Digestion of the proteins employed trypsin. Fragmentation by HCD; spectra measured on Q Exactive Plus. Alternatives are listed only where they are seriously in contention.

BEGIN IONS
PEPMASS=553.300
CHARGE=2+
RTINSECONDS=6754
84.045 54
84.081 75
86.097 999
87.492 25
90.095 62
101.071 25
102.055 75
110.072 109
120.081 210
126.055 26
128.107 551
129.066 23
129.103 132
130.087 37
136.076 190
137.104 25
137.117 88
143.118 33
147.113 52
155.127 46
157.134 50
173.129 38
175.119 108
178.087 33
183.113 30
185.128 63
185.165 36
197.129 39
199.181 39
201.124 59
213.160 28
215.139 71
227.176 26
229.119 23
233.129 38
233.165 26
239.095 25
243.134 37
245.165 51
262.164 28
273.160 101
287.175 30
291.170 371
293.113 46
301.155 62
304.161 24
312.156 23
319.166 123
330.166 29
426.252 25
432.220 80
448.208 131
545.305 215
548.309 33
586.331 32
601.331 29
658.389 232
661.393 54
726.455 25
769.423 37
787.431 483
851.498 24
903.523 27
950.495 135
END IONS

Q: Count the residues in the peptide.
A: 8 residues in total.

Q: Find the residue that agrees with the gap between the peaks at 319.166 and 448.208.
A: Gap 129.042: glutamate (E), residue mass 129.043.

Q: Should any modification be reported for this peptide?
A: Yes, it bears acetylation on the N-terminus.

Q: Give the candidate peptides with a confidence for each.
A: [Acetyl]-LYEILQER
Certainty: 0.85
Other contenders: none of these - 0.15

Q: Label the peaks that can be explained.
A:
ion	m/z
imm. E-18	84.045
imm. L/I	86.097
imm. Q	101.071
imm. E	102.055
a1	128.107
imm. Y	136.076
y1	175.119
int IL-28	199.181
int EI-28	215.139
int IL	227.176
int EI	243.134
a2	291.170
int YE	293.113
b2-18	301.155
y2	304.161
b2	319.166
y3	432.220
b3	448.208
y4	545.305
y5	658.389
y6-18	769.423
y6	787.431
y7	950.495

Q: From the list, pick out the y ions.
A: y1, y2, y3, y4, y5, y6 and y7.

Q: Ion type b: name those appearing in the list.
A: b2 and b3.

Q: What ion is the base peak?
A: Ion imm. L/I is the peak at m/z 86.097: the immonium ion of leucine or isoleucine.

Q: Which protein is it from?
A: Negative elongation factor B (NELF-B, Q9Y113), residues 552 to 559.